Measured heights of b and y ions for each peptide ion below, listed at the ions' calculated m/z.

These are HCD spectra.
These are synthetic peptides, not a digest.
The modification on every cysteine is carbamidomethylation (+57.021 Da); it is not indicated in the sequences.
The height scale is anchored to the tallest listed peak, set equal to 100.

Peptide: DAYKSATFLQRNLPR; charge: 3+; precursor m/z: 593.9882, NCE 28
```text
187.071 = 6 = b2
572.833 = 6 = y9(2+)
608.352 = 16 = y10(2+)
651.867 = 100 = y11(2+)
715.915 = 42 = y12(2+)
797.447 = 13 = y13(2+)
```

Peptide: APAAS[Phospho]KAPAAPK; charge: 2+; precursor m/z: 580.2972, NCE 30
```text
147.113 = 12 = y1
169.097 = 24 = b2
240.134 = 30 = b3
244.166 = 100 = y2
311.171 = 10 = b4
315.203 = 14 = y3
483.293 = 30 = y5
496.252 = 16 = y10(2+)
544.779 = 55 = y11(2+)
554.330 = 20 = y6
606.265 = 7 = b6
677.302 = 18 = b7
682.425 = 14 = y7
845.392 = 11 = b9
849.423 = 10 = y8
916.429 = 35 = b10
991.497 = 13 = y10
```

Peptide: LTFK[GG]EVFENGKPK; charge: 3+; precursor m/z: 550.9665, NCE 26
```text
147.113 = 9 = y1
215.139 = 53 = b2
244.166 = 16 = y2
272.166 = 4 = y5(2+)
336.687 = 4 = y6(2+)
367.198 = 4 = b5(2+)
410.222 = 11 = y7(2+)
416.732 = 7 = b6(2+)
429.282 = 15 = y4
459.756 = 3 = y8(2+)
490.266 = 6 = b7(2+)
524.277 = 5 = y9(2+)
543.325 = 22 = y5
554.787 = 5 = b8(2+)
604.345 = 5 = b4
645.346 = 24 = y10(2+)
672.367 = 23 = y6
704.367 = 5 = b11(2+)
718.880 = 100 = y11(2+)
733.388 = 18 = b5
769.404 = 59 = y12(2+)
819.436 = 21 = y7
832.456 = 35 = b6
918.504 = 3 = y8
979.525 = 9 = b7
1047.547 = 5 = y9
1108.567 = 3 = b8
```

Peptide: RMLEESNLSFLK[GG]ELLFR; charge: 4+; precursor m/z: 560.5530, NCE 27
```text
175.119 = 22 = y1
201.120 = 8 = b3(2+)
288.149 = 11 = b2
322.187 = 59 = y2
401.233 = 34 = b3
435.271 = 75 = y3
460.272 = 34 = y6(2+)
487.242 = 13 = b8(2+)
516.814 = 40 = y7(2+)
530.276 = 63 = b4
548.355 = 46 = y4
590.348 = 46 = y8(2+)
633.864 = 100 = y9(2+)
659.318 = 43 = b5
677.398 = 72 = y5
690.406 = 37 = y10(2+)
746.350 = 19 = b6
846.425 = 29 = b13(2+)
860.393 = 86 = b7
919.536 = 22 = y6
1032.620 = 16 = y7
```

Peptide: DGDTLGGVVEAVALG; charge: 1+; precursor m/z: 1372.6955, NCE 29
```text
389.130 = 8 = b4
502.214 = 13 = b5
559.236 = 10 = b6
616.257 = 28 = b7
715.326 = 100 = b8
814.394 = 52 = b9
943.437 = 44 = b10
1014.474 = 92 = b11
1113.542 = 48 = b12
1184.579 = 46 = b13
1297.663 = 9 = b14
```

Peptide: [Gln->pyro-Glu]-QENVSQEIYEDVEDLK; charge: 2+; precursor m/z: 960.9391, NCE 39
```text
147.113 = 19 = y1
241.082 = 44 = b2
260.197 = 29 = y2
355.125 = 100 = b3
375.224 = 16 = y3
454.193 = 25 = b4
504.266 = 18 = y4
541.225 = 14 = b5
603.335 = 16 = y5
669.284 = 3 = b6
718.362 = 13 = y6
798.326 = 10 = b7
847.404 = 12 = y7
1010.468 = 22 = y8
1123.552 = 9 = y9
1252.594 = 7 = y10
1467.685 = 3 = y12
```

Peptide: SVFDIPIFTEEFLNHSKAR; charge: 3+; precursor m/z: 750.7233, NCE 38
```text
175.119 = 25 = y1
187.108 = 100 = b2
246.156 = 13 = y2
334.176 = 10 = b3
374.251 = 13 = y3
413.238 = 1 = y7(2+)
449.203 = 36 = b4
461.283 = 29 = y4
486.772 = 6 = y8(2+)
551.294 = 5 = y9(2+)
562.287 = 2 = b5
598.342 = 28 = y5
615.815 = 6 = y10(2+)
666.339 = 19 = y11(2+)
712.385 = 45 = y6
739.873 = 35 = y12(2+)
796.415 = 7 = y13(2+)
825.469 = 38 = y7
844.941 = 34 = y14(2+)
901.483 = 2 = y15(2+)
972.537 = 44 = y8
1101.580 = 38 = y9
1230.623 = 30 = y10
1331.670 = 41 = y11
1478.739 = 31 = y12
1591.823 = 4 = y13
1688.875 = 4 = y14
```

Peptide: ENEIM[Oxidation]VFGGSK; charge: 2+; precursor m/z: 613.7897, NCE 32
```text
147.113 = 10 = y1
234.145 = 12 = y2
244.093 = 32 = b2
291.166 = 18 = y3
348.188 = 74 = y4
371.184 = 5 = y7(2+)
373.135 = 29 = b3
427.726 = 7 = y8(2+)
495.256 = 97 = y5
594.325 = 77 = y6
741.360 = 100 = y7
854.444 = 35 = y8
983.487 = 22 = y9
```

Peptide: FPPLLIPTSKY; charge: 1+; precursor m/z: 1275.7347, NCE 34
```text
245.128 = 41 = b2
310.176 = 16 = y2
342.181 = 26 = b3
397.208 = 23 = y3
455.265 = 58 = b4
498.256 = 8 = y4
568.349 = 100 = b5
595.309 = 98 = y5
681.433 = 51 = b6
708.393 = 17 = y6
778.486 = 1 = b7
821.477 = 2 = y7
1031.614 = 4 = y9
1128.666 = 9 = y10
```

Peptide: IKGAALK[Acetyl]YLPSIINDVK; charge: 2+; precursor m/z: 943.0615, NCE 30
```text
147.113 = 14 = y1
242.186 = 11 = b2
246.181 = 28 = y2
361.208 = 10 = y3
370.245 = 3 = b4
441.282 = 20 = b5
475.251 = 27 = y4
554.366 = 21 = b6
588.335 = 20 = y5
724.472 = 35 = b7
820.475 = 4 = b15(2+)
885.504 = 100 = y8
886.519 = 66 = y16(2+)
887.535 = 34 = b8
998.588 = 35 = y9
1000.619 = 49 = b9
1161.651 = 57 = y10
1184.704 = 3 = b11
1297.788 = 3 = b12
1331.757 = 27 = y11
1444.841 = 13 = y12
1515.878 = 8 = y13
1643.937 = 11 = y15
```

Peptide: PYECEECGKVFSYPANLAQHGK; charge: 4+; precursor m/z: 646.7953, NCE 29
```text
147.113 = 14 = y1
204.134 = 18 = y2
261.123 = 27 = b2
327.190 = 13 = y6(2+)
341.193 = 36 = y3
384.212 = 16 = y7(2+)
390.166 = 22 = b3
468.257 = 100 = y9(2+)
469.252 = 31 = y4
540.289 = 89 = y5
549.788 = 8 = y10(2+)
550.197 = 9 = b4
577.218 = 7 = b9(2+)
592.966 = 5 = y16(3+)
593.304 = 7 = y11(2+)
626.752 = 17 = b10(2+)
635.981 = 5 = y17(3+)
653.373 = 44 = y6
666.838 = 6 = y12(2+)
679.239 = 13 = b5
700.286 = 10 = b11(2+)
716.373 = 23 = y13(2+)
743.802 = 29 = b12(2+)
767.416 = 94 = y7
775.353 = 13 = y20(3+)
808.282 = 16 = b6
825.334 = 46 = b13(2+)
829.707 = 7 = y21(3+)
838.453 = 44 = y8
909.379 = 7 = b15(2+)
935.506 = 49 = y9
953.467 = 6 = y17(2+)
966.401 = 16 = b16(2+)
968.312 = 15 = b7
```